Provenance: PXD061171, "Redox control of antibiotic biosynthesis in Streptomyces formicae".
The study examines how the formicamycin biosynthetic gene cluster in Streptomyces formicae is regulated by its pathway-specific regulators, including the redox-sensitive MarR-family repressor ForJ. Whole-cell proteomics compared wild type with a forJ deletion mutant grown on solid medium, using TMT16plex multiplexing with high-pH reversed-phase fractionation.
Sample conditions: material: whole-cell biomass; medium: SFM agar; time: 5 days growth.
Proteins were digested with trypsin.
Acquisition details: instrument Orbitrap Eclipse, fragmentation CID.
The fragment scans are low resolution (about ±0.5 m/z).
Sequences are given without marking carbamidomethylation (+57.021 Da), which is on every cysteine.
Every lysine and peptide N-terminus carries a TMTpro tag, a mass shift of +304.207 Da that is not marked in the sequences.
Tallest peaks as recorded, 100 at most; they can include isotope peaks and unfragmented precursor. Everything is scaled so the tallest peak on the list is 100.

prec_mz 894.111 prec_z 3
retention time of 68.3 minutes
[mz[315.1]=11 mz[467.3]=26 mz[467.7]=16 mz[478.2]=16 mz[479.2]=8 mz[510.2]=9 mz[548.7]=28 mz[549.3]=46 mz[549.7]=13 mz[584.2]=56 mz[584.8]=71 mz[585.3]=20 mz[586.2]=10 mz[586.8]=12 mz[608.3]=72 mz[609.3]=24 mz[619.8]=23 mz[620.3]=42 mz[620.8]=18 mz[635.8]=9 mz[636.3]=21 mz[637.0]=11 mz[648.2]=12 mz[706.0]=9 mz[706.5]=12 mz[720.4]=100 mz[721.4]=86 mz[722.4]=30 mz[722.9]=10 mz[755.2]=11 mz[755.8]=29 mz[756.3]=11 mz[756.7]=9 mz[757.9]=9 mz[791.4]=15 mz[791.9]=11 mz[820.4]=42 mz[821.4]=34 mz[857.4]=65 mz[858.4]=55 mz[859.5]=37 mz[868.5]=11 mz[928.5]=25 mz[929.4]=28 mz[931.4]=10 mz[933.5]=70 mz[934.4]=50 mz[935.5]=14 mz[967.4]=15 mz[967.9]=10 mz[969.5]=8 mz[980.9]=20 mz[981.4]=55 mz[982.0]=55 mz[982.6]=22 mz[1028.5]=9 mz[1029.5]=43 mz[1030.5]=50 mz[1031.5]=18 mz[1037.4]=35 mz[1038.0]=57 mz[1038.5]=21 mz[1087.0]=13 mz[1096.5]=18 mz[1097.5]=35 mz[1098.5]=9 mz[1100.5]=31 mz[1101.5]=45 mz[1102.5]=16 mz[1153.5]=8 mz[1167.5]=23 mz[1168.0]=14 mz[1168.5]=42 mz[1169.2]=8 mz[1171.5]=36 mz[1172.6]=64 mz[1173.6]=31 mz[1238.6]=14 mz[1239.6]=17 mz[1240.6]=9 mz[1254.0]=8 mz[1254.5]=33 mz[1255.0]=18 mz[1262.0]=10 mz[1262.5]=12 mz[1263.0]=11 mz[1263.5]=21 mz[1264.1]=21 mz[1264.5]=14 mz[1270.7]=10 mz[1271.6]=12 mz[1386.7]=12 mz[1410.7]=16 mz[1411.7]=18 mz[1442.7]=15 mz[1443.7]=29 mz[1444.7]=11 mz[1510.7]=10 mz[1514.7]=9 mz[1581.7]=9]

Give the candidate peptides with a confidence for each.
TSDPDIYAAGDVAATAHPLYGDR, 0.99

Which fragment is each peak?
y4: 510.2
y11²⁺: 586.8
b3: 608.3
b3 isotope: 609.3
y12²⁺: 635.8
b11²⁺: 706.0
y6: 720.4
b12²⁺: 755.8
y15²⁺: 757.9
b13²⁺: 791.4
b5: 820.4
y7: 857.4
y8: 928.5
b6: 933.5
b6 isotope: 934.4
b17²⁺: 981.4
y9: 1029.5
y20²⁺: 1037.4
b7: 1096.5
y10: 1100.5
b8 or b20²⁺: 1167.5
y11: 1171.5
b9: 1238.6
b22²⁺: 1254.0
y12: 1270.7
b11: 1410.7
y14: 1442.7

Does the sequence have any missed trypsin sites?
The peptide contains none.

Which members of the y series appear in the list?
y4, y6, y7, y8, y9, y10, y11, y12, y14, y15 and y20.

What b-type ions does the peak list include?
b3, b5, b6, b7, b9, b11, b12, b13, b17 and b22.